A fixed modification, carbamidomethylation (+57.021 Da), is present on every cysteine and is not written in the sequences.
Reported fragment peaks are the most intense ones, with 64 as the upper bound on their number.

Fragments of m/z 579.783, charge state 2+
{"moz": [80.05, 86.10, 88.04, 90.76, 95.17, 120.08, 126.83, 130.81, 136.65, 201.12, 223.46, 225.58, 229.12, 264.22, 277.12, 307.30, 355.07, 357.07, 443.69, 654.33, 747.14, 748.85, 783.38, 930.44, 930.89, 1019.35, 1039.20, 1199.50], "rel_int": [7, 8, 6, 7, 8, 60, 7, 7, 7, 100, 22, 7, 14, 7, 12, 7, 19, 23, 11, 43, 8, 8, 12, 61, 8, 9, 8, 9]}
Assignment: DIFEQFFGR
How sure: 0.90
Competing matches: none in contention
Modified residues: none
Intensity explained: 63%
Bond coverage: 3 of 8
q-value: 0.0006
Organism: Nitrososphaera viennensis
Measured neutral mass: 1157.551 Da
Order taken from the database: D1-I2, Q5-R9
Matched peaks: {"654.33": "y5", "783.38": "y6", "930.44": "y7", "229.12": "b2", "88.04": "a1", "201.12": "a2", "277.12": "FE internal", "86.10": "immonium L/I", "120.08": "immonium F"}

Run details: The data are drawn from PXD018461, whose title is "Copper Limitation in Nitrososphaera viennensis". Organism of origin: Nitrososphaera viennensis EN76. The sample: strain: EN76; material: cells; treatment: copper limitation (TETA chelator); time: 13 days; extract: TRIzol protein extract. The proteins were cleaved with trypsin. The experiment used Q Exactive Plus as its mass spectrometer. Peaks come from MaxQuant's processed lists, in which most multiply charged fragments are given as 1+.